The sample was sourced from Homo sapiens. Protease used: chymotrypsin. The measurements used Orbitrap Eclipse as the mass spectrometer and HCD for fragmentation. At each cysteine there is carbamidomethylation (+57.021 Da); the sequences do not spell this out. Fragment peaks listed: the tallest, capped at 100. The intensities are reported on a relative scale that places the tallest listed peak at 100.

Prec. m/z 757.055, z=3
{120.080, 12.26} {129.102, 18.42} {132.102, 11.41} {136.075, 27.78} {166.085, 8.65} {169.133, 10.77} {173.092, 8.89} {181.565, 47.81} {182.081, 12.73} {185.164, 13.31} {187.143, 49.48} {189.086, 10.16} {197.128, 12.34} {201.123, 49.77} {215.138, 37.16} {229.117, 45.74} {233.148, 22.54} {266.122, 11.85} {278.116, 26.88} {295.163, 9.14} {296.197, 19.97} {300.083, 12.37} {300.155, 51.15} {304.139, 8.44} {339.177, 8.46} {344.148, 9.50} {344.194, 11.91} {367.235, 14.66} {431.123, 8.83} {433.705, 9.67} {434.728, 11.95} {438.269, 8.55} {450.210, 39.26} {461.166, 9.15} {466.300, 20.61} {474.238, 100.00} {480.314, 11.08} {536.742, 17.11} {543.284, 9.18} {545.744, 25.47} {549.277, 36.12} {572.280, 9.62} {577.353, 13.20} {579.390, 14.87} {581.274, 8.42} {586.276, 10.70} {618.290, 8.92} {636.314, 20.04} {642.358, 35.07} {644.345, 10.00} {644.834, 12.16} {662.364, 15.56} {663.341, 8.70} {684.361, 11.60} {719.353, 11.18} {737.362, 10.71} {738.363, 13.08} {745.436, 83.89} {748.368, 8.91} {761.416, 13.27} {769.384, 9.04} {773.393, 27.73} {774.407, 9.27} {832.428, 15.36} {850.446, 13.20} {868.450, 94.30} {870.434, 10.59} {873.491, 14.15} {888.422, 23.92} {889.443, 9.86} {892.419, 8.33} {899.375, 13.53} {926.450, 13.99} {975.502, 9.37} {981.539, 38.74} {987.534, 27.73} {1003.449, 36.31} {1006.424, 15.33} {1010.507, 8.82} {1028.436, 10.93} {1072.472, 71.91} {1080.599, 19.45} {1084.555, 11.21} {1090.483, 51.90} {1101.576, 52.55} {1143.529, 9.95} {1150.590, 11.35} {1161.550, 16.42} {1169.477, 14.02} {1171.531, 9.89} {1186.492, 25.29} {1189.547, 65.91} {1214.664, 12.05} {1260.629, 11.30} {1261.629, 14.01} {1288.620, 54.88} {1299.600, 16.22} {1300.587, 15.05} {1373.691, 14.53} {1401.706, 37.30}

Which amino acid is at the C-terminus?
Leucine or isoleucine (L/I).

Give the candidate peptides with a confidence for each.
1) LRDSAVMDDSVVIPSHQVSTL [firm, 99%]

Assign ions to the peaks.
- 132.10: y1
- 215.14: y2-H2O
- 233.15: y2
- 434.73: y8++
- 450.21: int PSHQ
- 461.17: int VMDD
- 536.74: b10-H2O++
- 543.28: b5
- 545.74: b10++
- 549.28: int PSHQV
- 586.28: b11-H2O++
- 642.36: b6
- 684.36: y6
- 719.35: y20+++
- 773.39: b7
- 850.45: y8-H2O
- 868.45: y8
- 888.42: b8
- 975.50: b18++
- 981.54: y9
- 1003.45: b9
- 1010.51: b19-NH3++
- 1072.47: b10-H2O
- 1080.60: y10
- 1090.48: b10
- 1161.55: a11
- 1171.53: b11-H2O
- 1189.55: b11
- 1260.63: a12
- 1261.63: a12 13C
- 1288.62: b12
- 1401.71: b13